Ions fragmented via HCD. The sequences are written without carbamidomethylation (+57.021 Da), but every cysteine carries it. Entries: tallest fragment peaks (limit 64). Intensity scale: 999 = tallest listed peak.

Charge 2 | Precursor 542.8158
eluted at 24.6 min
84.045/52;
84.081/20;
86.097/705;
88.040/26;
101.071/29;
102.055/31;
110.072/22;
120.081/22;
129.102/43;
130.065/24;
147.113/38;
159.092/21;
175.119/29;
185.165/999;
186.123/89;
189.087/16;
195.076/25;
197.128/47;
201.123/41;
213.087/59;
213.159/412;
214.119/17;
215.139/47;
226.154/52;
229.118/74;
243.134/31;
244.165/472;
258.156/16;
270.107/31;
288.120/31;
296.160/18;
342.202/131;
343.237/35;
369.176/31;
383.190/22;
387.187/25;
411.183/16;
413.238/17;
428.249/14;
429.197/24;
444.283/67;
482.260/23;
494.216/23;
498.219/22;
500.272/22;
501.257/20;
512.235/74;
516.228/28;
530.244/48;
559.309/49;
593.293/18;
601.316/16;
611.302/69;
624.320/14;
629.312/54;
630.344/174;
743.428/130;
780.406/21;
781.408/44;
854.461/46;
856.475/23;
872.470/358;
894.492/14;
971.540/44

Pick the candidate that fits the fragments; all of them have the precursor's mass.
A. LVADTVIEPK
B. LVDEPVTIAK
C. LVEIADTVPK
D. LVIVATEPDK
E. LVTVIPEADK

The answer is C.

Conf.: firm, 99%
Explained peaks: a2 185.165; immonium L/I 86.097; y2 244.165; b2 213.159; y8 872.470; y6 630.344; b3 342.202; y7 743.428; internal VE 229.118; y4 444.283; y2-H2O 226.154; immonium E-H2O 84.045; y5 559.309; internal EI-CO 215.139; internal VP 197.128; y8-H2O 854.461; y9 971.540; y1-H2O 129.102; internal TV 201.123; y1 147.113; y3 343.237; internal EI 243.134; internal ADT-H2O 270.107; immonium E 102.055; internal ADT 288.120; immonium D 88.040; internal ADTV 387.187; internal EIAD 429.197; immonium K-NH3 84.081; internal VEIA 413.238